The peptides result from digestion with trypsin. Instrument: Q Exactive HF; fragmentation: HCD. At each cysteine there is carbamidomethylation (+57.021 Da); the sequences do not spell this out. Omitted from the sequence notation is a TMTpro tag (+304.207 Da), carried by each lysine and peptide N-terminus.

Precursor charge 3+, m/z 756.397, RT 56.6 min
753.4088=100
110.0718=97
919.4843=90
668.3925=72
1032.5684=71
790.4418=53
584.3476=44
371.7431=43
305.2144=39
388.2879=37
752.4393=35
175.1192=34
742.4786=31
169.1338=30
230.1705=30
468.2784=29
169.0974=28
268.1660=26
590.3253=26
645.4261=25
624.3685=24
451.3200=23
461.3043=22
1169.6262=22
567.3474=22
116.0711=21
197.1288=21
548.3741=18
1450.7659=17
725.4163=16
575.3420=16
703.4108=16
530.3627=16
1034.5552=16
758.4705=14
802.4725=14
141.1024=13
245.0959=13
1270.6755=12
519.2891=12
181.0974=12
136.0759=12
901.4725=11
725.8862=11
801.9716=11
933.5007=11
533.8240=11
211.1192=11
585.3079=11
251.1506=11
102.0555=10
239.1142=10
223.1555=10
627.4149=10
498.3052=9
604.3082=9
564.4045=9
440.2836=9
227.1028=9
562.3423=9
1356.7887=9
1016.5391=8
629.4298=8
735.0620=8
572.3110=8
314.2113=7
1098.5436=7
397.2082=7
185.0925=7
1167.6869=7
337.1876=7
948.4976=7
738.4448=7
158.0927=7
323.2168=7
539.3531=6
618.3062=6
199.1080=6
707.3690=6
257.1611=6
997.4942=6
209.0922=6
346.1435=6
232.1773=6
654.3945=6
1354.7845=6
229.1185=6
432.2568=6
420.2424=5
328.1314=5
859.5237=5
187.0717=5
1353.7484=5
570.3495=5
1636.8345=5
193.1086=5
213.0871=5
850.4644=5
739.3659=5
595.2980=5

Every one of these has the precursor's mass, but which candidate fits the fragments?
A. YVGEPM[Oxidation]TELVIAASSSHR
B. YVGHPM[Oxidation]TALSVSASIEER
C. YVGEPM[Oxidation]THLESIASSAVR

The answer is C, YVGEPM[Oxidation]THLESIASSAVR.

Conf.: near certain
Fragment annotation: 102.0555 = Imm-E; 110.0718 = Imm-H; 136.0759 = Imm-Y; 158.0927 = y_1-NH3; 175.1192 = y_1; 187.0717 = int GE; 199.1080 = int EP-CO; 209.0922 = int EP-H2O; 211.1192 = int TH-CO; 223.1555 = int HL-CO; 227.1028 = int EP; 239.1142 = int TH; 245.0959 = int PM[Oxidation]; 251.1506 = int HL; 257.1611 = y_2-NH3; 305.2144 = tag ion; 328.1314 = int PM[Oxidation]T-H2O; 346.1435 = int PM[Oxidation]T; 432.2568 = y_4; 440.2836 = a_1; 468.2784 = b_1; 519.2891 = y_5; 539.3531 = a_2; 567.3474 = b_2; 572.3110 = y_6-H2O; 590.3253 = y_6; 618.3062 = b_8++; 624.3685 = b_3; 703.4108 = y_7; 725.4163 = a_4; 735.0620 = prec-CH4SO+++; 739.3659 = b_10++; 753.4088 = b_4; 790.4418 = y_8; 850.4644 = b_5; 901.4725 = y_9-H2O; 919.4843 = y_9; 933.5007 = b_6-CH4SO; 997.4942 = b_6; 1032.5684 = y_10; 1098.5436 = b_7; 1169.6262 = y_11; 1270.6755 = y_12; 1450.7659 = y_14-CH4SO; 1636.8345 = y_16-CH4SO